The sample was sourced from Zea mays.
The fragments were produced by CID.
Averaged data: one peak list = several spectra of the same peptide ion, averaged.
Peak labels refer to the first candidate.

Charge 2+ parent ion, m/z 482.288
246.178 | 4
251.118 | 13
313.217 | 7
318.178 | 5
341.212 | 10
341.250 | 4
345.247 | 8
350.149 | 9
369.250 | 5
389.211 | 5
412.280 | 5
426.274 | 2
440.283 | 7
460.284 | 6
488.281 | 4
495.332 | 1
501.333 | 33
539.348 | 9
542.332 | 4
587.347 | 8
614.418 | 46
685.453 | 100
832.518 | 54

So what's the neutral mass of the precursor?
The m/z less the proton mass (1.00728), all multiplied by 2, is 962.561 Da.

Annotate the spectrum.
246.178: y2+; 345.247: y3+; 501.333: y5+; 614.418: y6+; 685.453: y7+; 832.518: y8+; 350.149: b3+; 251.118: a2+; 341.212: internal-ALGV; 369.250: internal-LGVV; 389.211: internal-FALG

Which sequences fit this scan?
MFALGVVVK (99%)

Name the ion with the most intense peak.
Peak m/z 685.453 -> y7+: the last 7 residues (ALGVVVK), charge 1+.

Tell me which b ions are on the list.
b3.